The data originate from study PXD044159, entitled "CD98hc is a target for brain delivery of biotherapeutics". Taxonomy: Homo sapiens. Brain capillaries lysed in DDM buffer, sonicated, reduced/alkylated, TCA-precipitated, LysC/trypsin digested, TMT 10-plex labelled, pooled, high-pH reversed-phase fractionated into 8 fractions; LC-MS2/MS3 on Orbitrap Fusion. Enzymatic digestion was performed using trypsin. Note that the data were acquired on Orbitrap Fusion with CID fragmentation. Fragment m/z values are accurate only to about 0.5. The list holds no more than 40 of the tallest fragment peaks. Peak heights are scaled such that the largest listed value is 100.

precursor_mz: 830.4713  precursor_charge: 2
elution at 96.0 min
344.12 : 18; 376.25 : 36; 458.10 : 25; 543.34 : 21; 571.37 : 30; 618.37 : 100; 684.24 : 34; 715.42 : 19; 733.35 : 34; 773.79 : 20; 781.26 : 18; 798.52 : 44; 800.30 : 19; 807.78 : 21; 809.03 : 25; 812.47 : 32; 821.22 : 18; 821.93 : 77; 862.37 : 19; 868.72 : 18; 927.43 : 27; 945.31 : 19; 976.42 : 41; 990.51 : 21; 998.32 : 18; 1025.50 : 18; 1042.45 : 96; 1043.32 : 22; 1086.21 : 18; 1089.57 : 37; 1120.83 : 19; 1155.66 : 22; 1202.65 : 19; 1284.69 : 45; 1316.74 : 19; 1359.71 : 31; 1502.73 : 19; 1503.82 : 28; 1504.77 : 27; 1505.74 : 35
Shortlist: {"(+229.16)-NNLLNEDLEK(+229.16)": 0.99}
Elemental formula: C66[13C]8H124N16[15N]2O24
Error: +2.1 ppm
Bonds covered: 9 of 9
Source protein: Protein kinase C and casein kinase substrate in neurons protein 1 (PACSIN1, Q9BY11)
Residues whose order the peaks leave open: none
Peaks accounted for: b1 at 344.12; y1 at 376.25; b2 at 458.10; a3 at 543.34; b3 at 571.37; y3 at 618.37; b4 at 684.24; y4-H2O at 715.42; y4 at 733.35; b5-NH3 at 781.26; b5 at 798.52; parent-H2O 2+ at 821.22; y5 at 862.37; b6 at 927.43; y6 at 976.42; b7-NH3 at 1025.50; b7 at 1042.45; b7 13C at 1043.32; y7 at 1089.57; b8 at 1155.66; y8 at 1202.65; b9 at 1284.69; y9 at 1316.74